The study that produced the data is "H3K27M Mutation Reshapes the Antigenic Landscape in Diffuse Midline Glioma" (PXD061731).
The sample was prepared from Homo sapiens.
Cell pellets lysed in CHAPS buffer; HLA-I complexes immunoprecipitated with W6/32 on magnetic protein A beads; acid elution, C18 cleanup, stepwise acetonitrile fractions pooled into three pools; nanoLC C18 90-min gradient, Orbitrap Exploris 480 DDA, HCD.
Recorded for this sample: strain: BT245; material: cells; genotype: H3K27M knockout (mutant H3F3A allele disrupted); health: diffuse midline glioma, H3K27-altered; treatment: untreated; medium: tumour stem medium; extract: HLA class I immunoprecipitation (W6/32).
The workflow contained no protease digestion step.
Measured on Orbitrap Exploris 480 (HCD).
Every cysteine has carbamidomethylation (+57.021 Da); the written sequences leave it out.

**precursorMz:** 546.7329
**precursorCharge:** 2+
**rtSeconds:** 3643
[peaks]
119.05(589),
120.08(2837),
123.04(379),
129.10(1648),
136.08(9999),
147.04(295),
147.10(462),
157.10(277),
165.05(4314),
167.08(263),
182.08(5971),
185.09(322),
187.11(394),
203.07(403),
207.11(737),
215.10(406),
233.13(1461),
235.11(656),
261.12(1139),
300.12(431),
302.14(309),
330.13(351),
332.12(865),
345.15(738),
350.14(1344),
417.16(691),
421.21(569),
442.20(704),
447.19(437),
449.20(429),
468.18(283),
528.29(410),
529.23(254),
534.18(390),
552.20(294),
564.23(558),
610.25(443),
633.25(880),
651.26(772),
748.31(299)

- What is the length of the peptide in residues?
  Length: 9 residues.

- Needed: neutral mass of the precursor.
  Taking the proton mass 1.00728 off the m/z and then multiplying by 2 gives 1091.451 Da.

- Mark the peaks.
  y1	182.08
y2	345.15
y3	442.20
y4	529.23
b2	235.11
b3	350.14
b4	449.20
b5	564.23
b6	651.26
b7	748.31
b3-H2O	332.12
b6-H2O	633.25
a2	207.11
a4	421.21
internal-SP-CO	157.10
internal-SP-H2O	167.08
internal-SP	185.09
internal-DV-CO	187.11
internal-SD	203.07
internal-DV	215.10
internal-PY-CO	233.13
internal-PY	261.12
internal-DSP	300.12
internal-SDV	302.14
internal-DVD	330.13
internal-SDVD	417.16
immonium F	120.08
immonium Y	136.08

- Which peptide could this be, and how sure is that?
  FSDVDSPYY
Reliability: 0.99

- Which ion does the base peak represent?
  The ion observed at m/z 136.08 is immonium Y. It represents the immonium ion of tyrosine.

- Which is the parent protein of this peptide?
  Cell division cycle-associated protein 4 (CDCA4, Q9BXL8), residues 181 to 189.

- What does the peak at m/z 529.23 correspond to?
  The signal at m/z 529.23 is annotated y4: the last 4 residues (SPYY), charge 1+.

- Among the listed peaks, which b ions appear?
  b2, b3, b4, b5, b6 and b7.